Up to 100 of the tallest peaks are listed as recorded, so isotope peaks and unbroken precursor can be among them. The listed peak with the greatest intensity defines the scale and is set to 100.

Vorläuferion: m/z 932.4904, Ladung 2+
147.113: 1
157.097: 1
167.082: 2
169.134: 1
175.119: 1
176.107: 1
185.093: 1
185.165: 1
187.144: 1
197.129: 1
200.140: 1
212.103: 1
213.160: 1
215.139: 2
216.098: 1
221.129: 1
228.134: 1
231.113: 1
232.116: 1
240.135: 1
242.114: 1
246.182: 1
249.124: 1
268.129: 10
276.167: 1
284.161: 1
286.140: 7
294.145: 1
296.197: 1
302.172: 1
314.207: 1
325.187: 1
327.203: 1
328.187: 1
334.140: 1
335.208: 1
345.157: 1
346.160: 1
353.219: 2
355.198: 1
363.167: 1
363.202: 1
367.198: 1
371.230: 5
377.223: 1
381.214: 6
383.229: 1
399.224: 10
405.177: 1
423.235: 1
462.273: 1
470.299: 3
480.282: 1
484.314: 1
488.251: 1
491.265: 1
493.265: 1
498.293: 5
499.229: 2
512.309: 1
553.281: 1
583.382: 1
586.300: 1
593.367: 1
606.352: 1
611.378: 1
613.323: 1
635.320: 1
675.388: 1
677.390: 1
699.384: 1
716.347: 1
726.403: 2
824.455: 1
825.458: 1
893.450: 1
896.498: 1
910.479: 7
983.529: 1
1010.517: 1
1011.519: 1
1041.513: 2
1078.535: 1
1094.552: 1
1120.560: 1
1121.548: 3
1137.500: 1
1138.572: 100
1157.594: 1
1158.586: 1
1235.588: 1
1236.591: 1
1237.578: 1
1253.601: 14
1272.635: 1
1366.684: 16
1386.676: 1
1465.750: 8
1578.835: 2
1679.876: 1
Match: PSTLVLDPMPNLYFTR (confident)
PTMs: none
Molecular formula: C86H134N20O24S
Monoisotopic mass: 1862.9601 Da
Precursor mass error: +3.3 ppm
Share of listed intensity explained: 87%
Measured neutral mass: 1862.966 Da
Termini: one end was not made by the enzyme
Order taken from the database: P1-S2, P10-N11
Annotation: y9+ 1138.572 | y11+ 1366.684 | y10+ 1253.601 | b4+ 399.224 | b3-H2O+ 268.129 | y12+ 1465.750 | b3+ 286.140 | y7+ 910.479 | b4-H2O+ 381.214 | b5+ 498.293 | a4+ 371.230 | a5+ 470.299 | y9-NH3+ 1121.548 | b2-H2O+ 167.082 | int(TL) 215.139 | y13+ 1578.835 | y8+ 1041.513 | b7+ 726.403 | b2+ 185.093 | b5-H2O+ 480.282 | y4+ 586.300 | int(STL-H2O) 284.161 | y1+ 175.119 | y7-NH3+ 893.450 | int(FT-H2O) 231.113 | b6+ 611.378 | int(NL) 228.134 | y3+ 423.235 | int(TLV) 314.207 | a6+ 583.382 | int(PNL) 325.187 | y10-H2O+ iso1 1236.591 | int(NL-CO) 200.140 | int(TL-CO) 187.144 | int(LV) 213.160 | y5+ 699.384 | int(FT-CO) 221.129 | int(VLD) 328.187 | int(TL-H2O) 197.129 | y10-H2O+ 1235.588 | a2+ 157.097 | int(PN) 212.103 | int(TLV-H2O) 296.197 | int(STL) 302.172 | int(LV-CO) 185.165 | int(PNLY) 488.251 | int(FT) 249.124 | int(PMPNLY) 716.347 | b6-H2O+ 593.367 | y14+ 1679.876 | int(PNLYF) 635.320 | y9-H2O+ 1120.560 | y2+ 276.167 | int(FT-H2O) iso1 232.116 | int(PMPNL) 553.281

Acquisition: Experimental condition: organism: Treponema phagedenis; material: cell pellet. The enzyme used for digestion was trypsin. Source instrument: Q Exactive.